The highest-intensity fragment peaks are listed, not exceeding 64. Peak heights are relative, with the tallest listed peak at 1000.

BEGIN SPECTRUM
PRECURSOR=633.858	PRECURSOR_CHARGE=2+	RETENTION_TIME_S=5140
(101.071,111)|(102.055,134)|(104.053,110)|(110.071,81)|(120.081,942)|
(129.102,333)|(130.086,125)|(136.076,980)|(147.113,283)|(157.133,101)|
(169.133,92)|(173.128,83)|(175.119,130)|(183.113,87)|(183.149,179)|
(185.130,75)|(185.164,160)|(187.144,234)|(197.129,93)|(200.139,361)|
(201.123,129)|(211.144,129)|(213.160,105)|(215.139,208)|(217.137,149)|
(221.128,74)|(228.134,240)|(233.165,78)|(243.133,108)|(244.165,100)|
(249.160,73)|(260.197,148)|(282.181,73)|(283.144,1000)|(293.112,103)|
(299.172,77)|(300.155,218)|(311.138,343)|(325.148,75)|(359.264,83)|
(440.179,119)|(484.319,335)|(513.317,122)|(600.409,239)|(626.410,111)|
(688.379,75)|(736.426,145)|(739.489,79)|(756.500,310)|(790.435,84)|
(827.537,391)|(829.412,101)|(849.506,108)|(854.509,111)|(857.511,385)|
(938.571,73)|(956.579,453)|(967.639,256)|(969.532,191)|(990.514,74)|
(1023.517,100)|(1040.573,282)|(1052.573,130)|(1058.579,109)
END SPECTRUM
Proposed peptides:
1. FYEAGVGAIVLK (99%)
Formula: C61H95N13O16; Monoisotopic mass: 1265.7020 Da; Explained intensity: 54%; Cleavages seen: 7 of 11; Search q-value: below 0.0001; Measured neutral mass: 1265.701 Da
Annotation: 283.144 a2, 136.076 imm Y, 120.081 imm F, 956.579 y10, 827.537 y9, 311.138 b2, 129.102 y1-H2O, 756.500 y8, 147.113 y1, 228.134 int. AGV, 600.409 y6, 185.164 int. IV-CO, 260.197 y2, 102.055 imm E, 130.086 y1-NH3, 440.179 b3, 213.160 int. IV, 293.112 int. YE, 157.133 int. AI-CO, 359.264 y3, 185.130 int. AI, 938.571 y10-H2O

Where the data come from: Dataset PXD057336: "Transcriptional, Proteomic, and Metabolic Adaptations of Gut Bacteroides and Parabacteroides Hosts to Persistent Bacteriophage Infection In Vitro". Peptides were generated by digestion with trypsin. Run on Orbitrap Exploris 480, fragmented with HCD.